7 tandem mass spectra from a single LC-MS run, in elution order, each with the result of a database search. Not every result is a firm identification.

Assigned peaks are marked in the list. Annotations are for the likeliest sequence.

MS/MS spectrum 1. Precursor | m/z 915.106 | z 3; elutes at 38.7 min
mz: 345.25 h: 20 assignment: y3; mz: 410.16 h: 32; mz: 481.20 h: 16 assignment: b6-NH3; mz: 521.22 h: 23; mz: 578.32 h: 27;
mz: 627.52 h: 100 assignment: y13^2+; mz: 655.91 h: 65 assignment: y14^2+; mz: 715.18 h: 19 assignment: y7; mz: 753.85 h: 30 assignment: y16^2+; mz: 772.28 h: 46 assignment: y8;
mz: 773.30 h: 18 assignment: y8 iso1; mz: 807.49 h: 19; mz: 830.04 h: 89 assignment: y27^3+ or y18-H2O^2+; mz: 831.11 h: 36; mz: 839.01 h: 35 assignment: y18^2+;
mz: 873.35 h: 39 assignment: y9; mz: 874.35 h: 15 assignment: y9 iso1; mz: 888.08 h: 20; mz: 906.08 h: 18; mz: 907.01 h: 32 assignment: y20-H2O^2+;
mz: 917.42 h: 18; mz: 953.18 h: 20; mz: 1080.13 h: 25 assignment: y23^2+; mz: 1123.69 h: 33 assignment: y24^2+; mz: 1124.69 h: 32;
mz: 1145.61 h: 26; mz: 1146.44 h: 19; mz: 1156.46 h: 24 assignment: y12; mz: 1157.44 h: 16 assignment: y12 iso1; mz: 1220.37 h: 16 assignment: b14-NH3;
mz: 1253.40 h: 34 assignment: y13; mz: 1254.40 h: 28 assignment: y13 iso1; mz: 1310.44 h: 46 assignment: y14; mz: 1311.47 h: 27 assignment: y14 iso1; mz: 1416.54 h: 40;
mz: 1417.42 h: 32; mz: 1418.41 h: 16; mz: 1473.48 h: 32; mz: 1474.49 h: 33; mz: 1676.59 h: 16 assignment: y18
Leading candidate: QGAP[Oxidation]GASGDRGPP[Oxidation]GPVGPP[Oxidation]GLTGPSGEP[Oxidation]GR
Posterior probability: 35%
Could also be: something else, 65%

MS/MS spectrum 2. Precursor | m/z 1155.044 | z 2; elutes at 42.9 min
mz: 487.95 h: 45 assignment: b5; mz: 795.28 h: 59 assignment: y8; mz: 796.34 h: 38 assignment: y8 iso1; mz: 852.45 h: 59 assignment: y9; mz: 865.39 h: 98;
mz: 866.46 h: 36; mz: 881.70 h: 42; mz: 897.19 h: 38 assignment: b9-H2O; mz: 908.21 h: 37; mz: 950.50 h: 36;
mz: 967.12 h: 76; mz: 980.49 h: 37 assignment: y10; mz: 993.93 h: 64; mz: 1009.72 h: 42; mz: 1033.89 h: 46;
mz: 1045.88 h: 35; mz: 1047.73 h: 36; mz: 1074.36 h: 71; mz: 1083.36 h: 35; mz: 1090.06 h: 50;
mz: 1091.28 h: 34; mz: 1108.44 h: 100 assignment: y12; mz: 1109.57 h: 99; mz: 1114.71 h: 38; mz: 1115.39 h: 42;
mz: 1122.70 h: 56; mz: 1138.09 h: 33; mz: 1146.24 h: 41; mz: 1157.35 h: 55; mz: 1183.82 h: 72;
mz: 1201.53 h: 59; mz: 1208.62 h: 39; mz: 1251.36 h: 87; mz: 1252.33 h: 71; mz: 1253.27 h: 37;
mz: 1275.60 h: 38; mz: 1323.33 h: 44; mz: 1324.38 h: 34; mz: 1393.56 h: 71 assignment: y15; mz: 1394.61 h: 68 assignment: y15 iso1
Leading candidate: GEEGDQGELGEVGAQGPPGAQGLR selected as M+1
Posterior probability: 70%
Could also be: something else, 30%

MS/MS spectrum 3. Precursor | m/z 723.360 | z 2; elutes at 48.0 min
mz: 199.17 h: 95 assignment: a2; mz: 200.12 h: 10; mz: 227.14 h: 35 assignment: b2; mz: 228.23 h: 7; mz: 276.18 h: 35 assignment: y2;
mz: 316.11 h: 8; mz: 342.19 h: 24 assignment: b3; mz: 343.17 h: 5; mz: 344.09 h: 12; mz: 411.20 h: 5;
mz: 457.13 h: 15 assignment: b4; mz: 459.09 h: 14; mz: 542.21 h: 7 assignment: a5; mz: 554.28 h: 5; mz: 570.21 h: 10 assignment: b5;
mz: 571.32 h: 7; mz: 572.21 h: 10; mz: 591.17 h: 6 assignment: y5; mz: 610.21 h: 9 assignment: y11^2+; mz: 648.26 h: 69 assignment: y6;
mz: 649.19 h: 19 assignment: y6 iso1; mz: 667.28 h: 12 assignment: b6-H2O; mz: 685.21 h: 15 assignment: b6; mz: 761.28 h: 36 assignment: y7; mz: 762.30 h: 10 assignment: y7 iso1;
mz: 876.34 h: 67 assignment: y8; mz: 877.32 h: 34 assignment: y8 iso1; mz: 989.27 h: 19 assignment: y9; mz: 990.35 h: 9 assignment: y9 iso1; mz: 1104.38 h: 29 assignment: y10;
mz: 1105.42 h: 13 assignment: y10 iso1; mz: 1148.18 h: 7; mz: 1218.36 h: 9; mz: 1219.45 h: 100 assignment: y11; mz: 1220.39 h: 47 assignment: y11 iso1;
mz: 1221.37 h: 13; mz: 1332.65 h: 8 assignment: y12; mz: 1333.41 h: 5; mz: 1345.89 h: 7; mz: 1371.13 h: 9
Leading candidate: IIDN[Deamidated]LDIGAEDTR
Posterior probability: 99%
Could also be: -
Modified residues: deamidation on N4
Formula: C60H100N16O25
Theoretical neutral mass: 1444.7046 Da
Backbone bonds with an ion: 9 of 12
Order taken from the database: A9-D11, T12-R13

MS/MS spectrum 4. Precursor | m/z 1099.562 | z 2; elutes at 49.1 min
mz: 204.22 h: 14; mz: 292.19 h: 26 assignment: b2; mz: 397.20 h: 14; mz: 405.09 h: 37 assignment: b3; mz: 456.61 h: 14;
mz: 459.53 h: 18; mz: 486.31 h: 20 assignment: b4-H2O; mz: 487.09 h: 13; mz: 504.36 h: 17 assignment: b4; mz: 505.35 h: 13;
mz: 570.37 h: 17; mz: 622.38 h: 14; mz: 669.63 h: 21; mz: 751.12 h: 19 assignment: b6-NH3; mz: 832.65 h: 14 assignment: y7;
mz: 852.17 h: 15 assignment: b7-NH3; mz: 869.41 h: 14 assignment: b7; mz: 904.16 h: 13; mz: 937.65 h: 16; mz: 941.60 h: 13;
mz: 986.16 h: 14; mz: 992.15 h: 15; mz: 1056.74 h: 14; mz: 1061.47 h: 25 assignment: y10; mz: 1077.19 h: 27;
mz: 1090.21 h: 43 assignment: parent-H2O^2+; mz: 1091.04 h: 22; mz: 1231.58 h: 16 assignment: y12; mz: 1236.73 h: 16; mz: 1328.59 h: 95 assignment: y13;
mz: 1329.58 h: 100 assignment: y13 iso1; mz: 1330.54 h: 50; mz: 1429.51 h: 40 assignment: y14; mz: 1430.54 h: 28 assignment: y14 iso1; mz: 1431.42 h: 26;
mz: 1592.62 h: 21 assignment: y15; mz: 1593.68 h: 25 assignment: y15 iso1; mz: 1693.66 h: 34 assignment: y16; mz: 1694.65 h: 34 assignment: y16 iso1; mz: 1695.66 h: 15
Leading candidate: QYLVTYTPVAGGDTQEVTVR selected as M+1
Posterior probability: 90%
Could also be: -
Modified residues: none
Formula: C97H153N25O33
Theoretical neutral mass: 2196.1063 Da
Backbone bonds with an ion: 9 of 19
Order taken from the database: Q1-Y2, V9-A10, G11-D13, T14-R20

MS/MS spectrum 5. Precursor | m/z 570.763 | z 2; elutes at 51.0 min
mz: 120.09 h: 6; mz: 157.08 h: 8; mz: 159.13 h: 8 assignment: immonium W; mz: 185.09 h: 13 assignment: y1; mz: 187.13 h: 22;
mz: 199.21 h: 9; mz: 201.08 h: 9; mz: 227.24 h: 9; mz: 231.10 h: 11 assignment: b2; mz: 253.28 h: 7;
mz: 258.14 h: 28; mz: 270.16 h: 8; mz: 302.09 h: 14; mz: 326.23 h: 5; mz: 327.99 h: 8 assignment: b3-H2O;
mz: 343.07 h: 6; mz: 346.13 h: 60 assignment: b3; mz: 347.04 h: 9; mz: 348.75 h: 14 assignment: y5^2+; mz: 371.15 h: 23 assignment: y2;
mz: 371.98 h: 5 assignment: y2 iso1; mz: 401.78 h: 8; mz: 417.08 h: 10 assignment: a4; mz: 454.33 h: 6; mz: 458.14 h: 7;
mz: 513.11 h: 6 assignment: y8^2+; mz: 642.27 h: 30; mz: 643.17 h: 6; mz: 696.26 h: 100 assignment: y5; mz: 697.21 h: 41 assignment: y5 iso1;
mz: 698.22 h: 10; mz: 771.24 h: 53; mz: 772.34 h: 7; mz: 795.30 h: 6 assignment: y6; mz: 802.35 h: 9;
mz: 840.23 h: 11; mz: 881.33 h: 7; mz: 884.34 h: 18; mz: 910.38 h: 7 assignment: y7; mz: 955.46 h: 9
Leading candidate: DDDVPLDWR[Label:13C(6)15N(4)]
Posterior probability: 99%
Could also be: -
Modified residues: a heavy SILAC label on R9
Formula: C43[13C]6H71N9[15N]4O18
Theoretical neutral mass: 1139.5123 Da
Backbone bonds with an ion: 6 of 8
Order taken from the database: P5-D7

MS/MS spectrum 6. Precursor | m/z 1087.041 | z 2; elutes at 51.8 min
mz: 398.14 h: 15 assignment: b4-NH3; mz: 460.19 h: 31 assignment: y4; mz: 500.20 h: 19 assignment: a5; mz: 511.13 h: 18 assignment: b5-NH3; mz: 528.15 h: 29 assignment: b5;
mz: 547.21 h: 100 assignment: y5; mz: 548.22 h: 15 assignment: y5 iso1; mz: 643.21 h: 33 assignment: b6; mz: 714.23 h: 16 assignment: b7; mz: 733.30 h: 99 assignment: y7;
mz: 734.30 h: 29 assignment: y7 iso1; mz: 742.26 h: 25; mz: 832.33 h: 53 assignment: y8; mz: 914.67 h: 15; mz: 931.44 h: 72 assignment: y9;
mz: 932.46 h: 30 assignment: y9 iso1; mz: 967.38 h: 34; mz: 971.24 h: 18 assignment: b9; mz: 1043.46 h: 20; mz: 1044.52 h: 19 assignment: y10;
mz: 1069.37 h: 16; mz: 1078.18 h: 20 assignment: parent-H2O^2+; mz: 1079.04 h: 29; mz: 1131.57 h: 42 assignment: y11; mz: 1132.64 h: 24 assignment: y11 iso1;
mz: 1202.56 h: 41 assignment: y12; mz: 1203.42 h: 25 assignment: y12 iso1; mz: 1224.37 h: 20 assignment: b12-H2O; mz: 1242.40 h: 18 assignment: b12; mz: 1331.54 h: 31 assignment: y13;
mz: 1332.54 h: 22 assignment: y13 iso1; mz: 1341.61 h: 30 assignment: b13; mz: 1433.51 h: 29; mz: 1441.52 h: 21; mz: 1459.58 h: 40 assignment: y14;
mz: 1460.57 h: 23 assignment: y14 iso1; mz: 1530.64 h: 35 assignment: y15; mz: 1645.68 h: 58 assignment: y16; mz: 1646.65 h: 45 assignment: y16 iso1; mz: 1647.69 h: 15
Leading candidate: AN[Deamidated]NNIDAQEASIVVSVSPSTR
Posterior probability: 50%
Could also be: ANN[Deamidated]NIDAQEASIVVSVSPSTR, 35%; ANNN[Deamidated]IDAQEASIVVSVSPSTR, 10%
The site of the modification is ambiguous.

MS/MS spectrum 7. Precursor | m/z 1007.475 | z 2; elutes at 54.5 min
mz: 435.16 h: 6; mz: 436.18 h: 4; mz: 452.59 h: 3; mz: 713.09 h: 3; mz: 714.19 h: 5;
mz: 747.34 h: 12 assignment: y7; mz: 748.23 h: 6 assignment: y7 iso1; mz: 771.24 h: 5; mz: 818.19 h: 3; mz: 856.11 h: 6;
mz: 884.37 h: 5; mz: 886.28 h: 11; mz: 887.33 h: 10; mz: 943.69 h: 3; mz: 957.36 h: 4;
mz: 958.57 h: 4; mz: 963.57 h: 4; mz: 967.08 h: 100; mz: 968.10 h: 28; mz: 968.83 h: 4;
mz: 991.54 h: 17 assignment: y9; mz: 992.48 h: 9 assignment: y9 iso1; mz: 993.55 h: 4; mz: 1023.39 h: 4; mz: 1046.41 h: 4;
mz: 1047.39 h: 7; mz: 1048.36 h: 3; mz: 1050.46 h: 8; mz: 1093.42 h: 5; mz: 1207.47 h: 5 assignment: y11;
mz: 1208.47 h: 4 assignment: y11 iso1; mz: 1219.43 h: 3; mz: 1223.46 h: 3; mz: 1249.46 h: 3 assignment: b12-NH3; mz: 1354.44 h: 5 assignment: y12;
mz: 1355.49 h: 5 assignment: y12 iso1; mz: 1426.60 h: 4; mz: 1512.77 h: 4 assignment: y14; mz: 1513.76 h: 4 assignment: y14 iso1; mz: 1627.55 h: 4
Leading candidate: ETGVNSAM[Oxidation]DTPFPAGTFVR selected as M+1
Posterior probability: 85%
Could also be: something else, 15%
Modified residues: oxidation on M8
Formula: C87H133N23O30S
Theoretical neutral mass: 2011.9309 Da
Backbone bonds with an ion: 5 of 18
Order taken from the database: E1-N5, S6-A7, D9-T10, P11-F12, P13-R19

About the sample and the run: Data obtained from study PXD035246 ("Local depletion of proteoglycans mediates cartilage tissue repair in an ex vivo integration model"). The biological material was derived from Sus scrofa domesticus. Porcine articular cartilage explants were injured (cut) or left uninjured and cultured to study how damaged cartilage surfaces integrate. Newly synthesized proteins were labelled by pulsed SILAC (heavy arginine and lysine for 7 days after a light pre-culture) and the integration tissue was analysed by proteomics. Explants homogenized in Tris with inhibitors, reduced with DTT, alkylated with iodoacetamide, GuHCl resuspension, trypsin digestion, C18 SPE; nanoLC on 50 cm EASY-Spray C18, 60 min gradient, Orbitrap Fusion Lumos DDA with CID ion-trap MS2. Sample details: material: articular cartilage explant; medium: SILAC DMEM with 10% dialyzed FBS, heavy arginine and lysine. Protein digestion was performed with trypsin. MS instrument: Orbitrap Fusion Lumos | fragmentation: HCD. The fragment scans are low resolution (about ±0.5 m/z).